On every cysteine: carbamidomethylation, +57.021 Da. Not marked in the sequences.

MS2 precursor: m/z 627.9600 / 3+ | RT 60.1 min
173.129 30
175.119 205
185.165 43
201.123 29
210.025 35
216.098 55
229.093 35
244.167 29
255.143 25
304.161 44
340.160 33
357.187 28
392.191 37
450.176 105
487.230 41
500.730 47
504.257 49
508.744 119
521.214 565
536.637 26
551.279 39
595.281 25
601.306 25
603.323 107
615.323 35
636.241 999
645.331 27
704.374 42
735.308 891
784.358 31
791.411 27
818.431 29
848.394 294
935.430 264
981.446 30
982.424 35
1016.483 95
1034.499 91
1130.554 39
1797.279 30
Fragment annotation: 173.13 (int. VT-CO), 175.12 (y1), 201.12 (int. VT), 216.10 (int. TN), 229.09 (b2), 340.16 (b3-NH3), 357.19 (b3), 450.18 (y3), 487.23 (b4-NH3), 504.26 (b4), 508.74 (b9-H2O^2+), 521.21 (y4), 603.32 (b5), 636.24 (y5), 704.37 (b6), 735.31 (y6), 848.39 (y7), 935.43 (y8), 1016.48 (b9-H2O), 1034.50 (b9), 1130.55 (b10-NH3)
Leading candidate: NNKFVTNESLVDACDR
Confidence: high, 99%
Mods: only the fixed ones | Elemental formula: C77H124N24O29S | Calculated monoisotopic mass: 1880.8687 Da | Mass error: -5.6 ppm | Backbone bonds with an ion: 12 of 15 | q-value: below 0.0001 | Source protein: 2,3-bisphosphoglycerate-independent phosphoglycerate mutase (ipgm-1, G5EFZ1) | Residues: 112-127 | Observed mass: 1880.858 Da | Order taken from the database: N7-E8, C14-D15

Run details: Species sampled: Caenorhabditis elegans. Enzyme: trypsin. Instrument for these spectra: Q Exactive.